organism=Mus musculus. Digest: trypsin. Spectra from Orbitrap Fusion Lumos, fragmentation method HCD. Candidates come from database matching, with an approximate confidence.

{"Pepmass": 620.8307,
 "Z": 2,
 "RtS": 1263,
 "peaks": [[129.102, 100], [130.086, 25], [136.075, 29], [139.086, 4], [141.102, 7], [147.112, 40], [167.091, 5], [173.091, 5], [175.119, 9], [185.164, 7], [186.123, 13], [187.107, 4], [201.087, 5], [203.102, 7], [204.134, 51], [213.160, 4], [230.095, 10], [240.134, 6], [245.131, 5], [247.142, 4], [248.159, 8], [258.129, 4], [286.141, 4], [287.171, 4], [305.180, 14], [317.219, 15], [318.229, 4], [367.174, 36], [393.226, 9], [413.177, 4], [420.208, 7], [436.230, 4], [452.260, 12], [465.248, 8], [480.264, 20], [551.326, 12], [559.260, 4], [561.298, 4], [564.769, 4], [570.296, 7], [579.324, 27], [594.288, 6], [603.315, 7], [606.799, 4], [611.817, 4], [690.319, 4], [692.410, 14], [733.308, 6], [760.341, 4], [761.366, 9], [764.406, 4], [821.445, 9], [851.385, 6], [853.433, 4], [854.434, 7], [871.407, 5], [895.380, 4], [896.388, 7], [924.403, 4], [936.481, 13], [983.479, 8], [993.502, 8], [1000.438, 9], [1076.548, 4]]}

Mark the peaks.
y1 (147.112), y2 (248.159), y3 (305.180), y4 (420.208), y10(2+) (570.296), b2 (173.091), b3 (367.174), b4 (480.264), b5 (579.324), b6 (692.410), b7 (821.445), b8 (936.481), b9 (993.502), y1-H2O (129.102), y1-NH3 (130.086), y3-H2O (287.171), y10-H2O(2+) (561.298), b10-H2O (1076.548), a4 (452.260), a5 (551.326), precursor-H2O(2+) (611.817)

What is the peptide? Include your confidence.
1) TAH(+57.02)IVLEDGTK	90%

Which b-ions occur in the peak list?
b2, b3, b4, b5, b6, b7, b8 and b9.